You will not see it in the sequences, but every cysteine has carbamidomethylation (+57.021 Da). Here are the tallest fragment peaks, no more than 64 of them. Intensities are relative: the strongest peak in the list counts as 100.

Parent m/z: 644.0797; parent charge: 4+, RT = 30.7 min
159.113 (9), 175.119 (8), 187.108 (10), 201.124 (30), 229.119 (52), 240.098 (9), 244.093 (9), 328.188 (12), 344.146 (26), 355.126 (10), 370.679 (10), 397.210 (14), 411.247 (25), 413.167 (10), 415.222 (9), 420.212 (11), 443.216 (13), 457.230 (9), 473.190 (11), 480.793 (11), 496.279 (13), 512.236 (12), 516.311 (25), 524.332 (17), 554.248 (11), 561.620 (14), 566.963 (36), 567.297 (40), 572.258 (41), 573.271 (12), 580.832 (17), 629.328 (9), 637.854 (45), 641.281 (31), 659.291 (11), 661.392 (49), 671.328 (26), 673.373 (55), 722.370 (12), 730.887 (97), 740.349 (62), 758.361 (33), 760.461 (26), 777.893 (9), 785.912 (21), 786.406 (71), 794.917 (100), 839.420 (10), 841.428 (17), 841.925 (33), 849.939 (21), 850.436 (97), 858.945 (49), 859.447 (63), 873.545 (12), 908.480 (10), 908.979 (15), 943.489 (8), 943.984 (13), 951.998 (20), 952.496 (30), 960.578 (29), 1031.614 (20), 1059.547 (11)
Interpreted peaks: 175.119 y(1) +R, 411.247 y(3) +HV, 524.332 y(4) +I, 661.392 y(5) +H, 760.461 y(6) +V, 873.545 y(7) +L, 960.578 y(8) +S, 480.793 y(8)²⁺, 1031.614 y(9) +A, 516.311 y(9)²⁺, 580.832 y(10)²⁺ +E, 637.854 y(11)²⁺ +N, 673.373 y(12)²⁺ +A, 730.887 y(13)²⁺ +D, 794.917 y(14)²⁺ +Q, 858.945 y(15)²⁺ +Q, 908.480 y(16)²⁺ +V, 951.998 y(17)²⁺ +S, 229.119 b(2) +VE, 328.188 b(3) +V, 457.230 b(4) +E, 572.258 b(5) +D, 671.328 b(6) +V, 758.361 b(7) +S, 722.370 y(13)-NH3²⁺, 785.912 y(14)-H2O²⁺, 786.406 y(14)-NH3²⁺, 849.939 y(15)-H2O²⁺, 850.436 y(15)-NH3²⁺, 943.489 y(17)-NH3²⁺, 554.248 b(5)-H2O, 740.349 b(7)-H2O, 839.420 b(8)-H2O, 201.124 a(2), 159.113 int VS-CO, 187.108 int VS, 244.093 int QD, 344.146 int VED, 443.216 int VEDV, 473.190 int EVED, 859.447 y(15)²⁺ iso1, 908.979 y(16)²⁺ iso1, 943.984 y(17)-NH3²⁺ iso1, 952.496 y(17)²⁺ iso1
Candidate: VEVEDVSVQQDANEASLVHIHVR
Estimated probability: 99%
PTMs: none
Chemical formula: C109H177N33O39
Calculated monoisotopic mass: 2572.2881 Da
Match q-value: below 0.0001
From protein: 25-like lysozyme (FEAC_09180, A0A0D8FVT8)
Observed mass: 2572.290 Da
Order taken from the database: V1-E2, H21-V22

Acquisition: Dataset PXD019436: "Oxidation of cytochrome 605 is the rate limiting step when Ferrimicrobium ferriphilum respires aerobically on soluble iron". The sample derives from Ferrimicrobium acidiphilum DSM 19497. The sample: strain: DSM 19497; material: cells. The protease used was trypsin. How were the spectra acquired? On Orbitrap Fusion, using HCD.